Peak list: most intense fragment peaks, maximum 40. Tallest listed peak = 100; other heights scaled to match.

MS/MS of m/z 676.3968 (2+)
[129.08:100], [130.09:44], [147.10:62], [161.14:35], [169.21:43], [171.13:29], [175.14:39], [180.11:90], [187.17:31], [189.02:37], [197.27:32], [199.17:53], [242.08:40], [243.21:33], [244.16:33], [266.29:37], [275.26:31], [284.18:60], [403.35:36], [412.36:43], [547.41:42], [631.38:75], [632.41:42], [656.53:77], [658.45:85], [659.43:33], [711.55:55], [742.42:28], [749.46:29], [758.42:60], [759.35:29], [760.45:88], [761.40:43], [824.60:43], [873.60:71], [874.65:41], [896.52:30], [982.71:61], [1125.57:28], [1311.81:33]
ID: GAIQSALWIHKK (99%)
Chemical formula: C63H102N18O15
Monoisotopic mass: 1350.7772 Da
Precursor error: +1.4 ppm
Matched intensity: 23%
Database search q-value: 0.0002
Precursor neutral mass: 1350.779 Da
Residues whose order the peaks leave open: G1-A2, S5-A6, W8-I9
Fragment matches: b2 129.08 | y1 147.10 | b3 242.08 | y2 275.26 | y3 412.36 | y5 711.55 | y6 824.60 | y8 982.71

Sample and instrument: Source organism: Buchnera aphidicola str. APS (Acyrthosiphon pisum). Sample details: strain: APS (symbiont of Acyrthosiphon pisum); material: Buchnera cells isolated from pea aphids; host: Acyrthosiphon pisum line LSR1, 4th instar. The digest was prepared with trypsin. The spectra were recorded on Orbitrap Fusion. The fragment scans are low resolution (about ±0.5 m/z).